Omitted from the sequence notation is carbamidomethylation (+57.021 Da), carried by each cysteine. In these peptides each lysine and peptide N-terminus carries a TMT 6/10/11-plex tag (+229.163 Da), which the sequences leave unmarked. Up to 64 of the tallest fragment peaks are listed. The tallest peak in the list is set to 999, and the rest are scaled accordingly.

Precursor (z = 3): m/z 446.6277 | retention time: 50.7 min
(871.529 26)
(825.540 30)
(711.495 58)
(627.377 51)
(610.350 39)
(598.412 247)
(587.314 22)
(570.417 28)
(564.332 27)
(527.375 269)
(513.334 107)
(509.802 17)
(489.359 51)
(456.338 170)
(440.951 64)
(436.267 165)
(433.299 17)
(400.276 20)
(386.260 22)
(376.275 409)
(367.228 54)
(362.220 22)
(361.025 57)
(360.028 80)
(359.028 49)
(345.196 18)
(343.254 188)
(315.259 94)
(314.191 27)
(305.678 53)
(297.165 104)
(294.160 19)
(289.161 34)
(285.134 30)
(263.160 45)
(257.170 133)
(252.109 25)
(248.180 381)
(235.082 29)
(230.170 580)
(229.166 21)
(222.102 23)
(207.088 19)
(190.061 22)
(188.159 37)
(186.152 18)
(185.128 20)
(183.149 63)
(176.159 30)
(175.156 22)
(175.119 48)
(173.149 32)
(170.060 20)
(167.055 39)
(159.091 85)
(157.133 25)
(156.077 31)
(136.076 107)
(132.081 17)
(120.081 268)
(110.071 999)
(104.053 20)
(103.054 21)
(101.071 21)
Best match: ILAALNHK
Match probability: 99%
PTMs: only the fixed ones; Molecular formula: C56[13C]8H110N14[15N]2O14; Monoisotopic mass: 1336.8597 Da; Backbone bonds with an ion: 7 of 7; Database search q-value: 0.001; Protein match: DnaJ heat shock protein family (Hsp40) member C13 (DNAJC13, I3JGC0); Protein positions: 2075-2082; Protein's organism: Oreochromis niloticus
Peak annotations: 376.275 y1 +K, 513.334 y2 +H, 257.170 y2(2+), 627.377 y3 +N, 314.191 y3(2+), 343.254 b1 +I, 456.338 b2 +L, 527.375 b3 +A, 598.412 b4 +A, 711.495 b5 +L, 825.540 b6 +N, 610.350 y3-NH3, 305.678 y3-NH3(2+), 362.220 y4-NH3(2+), 315.259 a1, 570.417 a4, 440.951 precursor-NH3(3+), 157.133 int(LA-CO), 185.128 int(LA), 252.109 int(NH), 110.071 H immonium, 230.170 whole tag

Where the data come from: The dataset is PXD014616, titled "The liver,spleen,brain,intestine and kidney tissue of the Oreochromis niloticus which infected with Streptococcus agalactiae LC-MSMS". Sample organism: Oreochromis niloticus niloticus. Recorded for this sample: fraction: 10. The peptides come from proteins digested with trypsin. The spectra come from Q Exactive, and fragmentation was by HCD.